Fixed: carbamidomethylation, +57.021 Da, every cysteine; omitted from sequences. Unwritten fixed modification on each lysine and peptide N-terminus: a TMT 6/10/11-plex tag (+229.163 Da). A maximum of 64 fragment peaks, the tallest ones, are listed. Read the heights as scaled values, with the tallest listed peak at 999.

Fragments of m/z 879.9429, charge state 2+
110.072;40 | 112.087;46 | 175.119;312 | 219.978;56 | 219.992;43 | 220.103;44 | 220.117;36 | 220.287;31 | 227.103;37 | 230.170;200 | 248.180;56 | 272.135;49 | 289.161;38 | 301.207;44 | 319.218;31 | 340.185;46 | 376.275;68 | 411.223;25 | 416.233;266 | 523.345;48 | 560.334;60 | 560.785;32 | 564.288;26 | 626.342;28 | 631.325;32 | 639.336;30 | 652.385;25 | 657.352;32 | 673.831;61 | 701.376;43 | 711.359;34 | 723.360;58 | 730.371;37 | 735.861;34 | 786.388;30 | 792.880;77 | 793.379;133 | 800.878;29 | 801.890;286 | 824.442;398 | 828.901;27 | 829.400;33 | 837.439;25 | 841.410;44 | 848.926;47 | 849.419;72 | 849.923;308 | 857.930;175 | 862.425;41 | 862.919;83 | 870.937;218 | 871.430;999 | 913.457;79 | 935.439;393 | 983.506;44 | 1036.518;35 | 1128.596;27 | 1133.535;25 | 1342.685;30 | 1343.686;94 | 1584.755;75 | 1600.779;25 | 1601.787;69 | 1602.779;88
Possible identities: {"GTAQNPDIFFQNR plus a sodium ion in place of a proton (+21.982 Da), site not determined": "90%"}
Observed mass: 1757.871 Da
Fragment assignments:
110.072;40 unassigned | 112.087;46 Imm-R-NH3 | 175.119;312 y1 | 219.978;56 unassigned | 219.992;43 unassigned | 220.103;44 unassigned | 220.117;36 unassigned | 220.287;31 unassigned | 227.103;37 unassigned | 230.170;200 whole tag | 248.180;56 unassigned | 272.135;49 y2-NH3 | 289.161;38 y2 | 301.207;44 unassigned | 319.218;31 unassigned | 340.185;46 unassigned | 376.275;68 unassigned | 411.223;25 unassigned | 416.233;266 unassigned | 523.345;48 unassigned | 560.334;60 unassigned | 560.785;32 unassigned | 564.288;26 y4 | 626.342;28 unassigned | 631.325;32 unassigned | 639.336;30 unassigned | 652.385;25 unassigned | 657.352;32 unassigned | 673.831;61 unassigned | 701.376;43 b5 | 711.359;34 y5 | 723.360;58 unassigned | 730.371;37 unassigned | 735.861;34 unassigned | 786.388;30 unassigned | 792.880;77 unassigned | 793.379;133 unassigned | 800.878;29 unassigned | 801.890;286 unassigned | 824.442;398 y6 | 828.901;27 unassigned | 829.400;33 unassigned | 837.439;25 unassigned | 841.410;44 unassigned | 848.926;47 unassigned | 849.419;72 unassigned | 849.923;308 unassigned | 857.930;175 unassigned | 862.425;41 unassigned | 862.919;83 unassigned | 870.937;218 parent-H2O++ | 871.430;999 parent-NH3++ | 913.457;79 unassigned | 935.439;393 b7 | 983.506;44 unassigned | 1036.518;35 unassigned | 1128.596;27 unassigned | 1133.535;25 unassigned | 1342.685;30 unassigned | 1343.686;94 unassigned | 1584.755;75 b12 | 1600.779;25 unassigned | 1601.787;69 unassigned | 1602.779;88 unassigned

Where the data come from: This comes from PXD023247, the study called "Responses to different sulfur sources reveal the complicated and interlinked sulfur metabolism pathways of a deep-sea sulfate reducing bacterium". Species sampled: Oceanidesulfovibrio marinus. Sample details: run type: fraction series; strain: CS1; material: cells. The proteins underwent trypsin digestion. Tandem mass spectra were obtained on Q Exactive Plus by means of HCD fragmentation.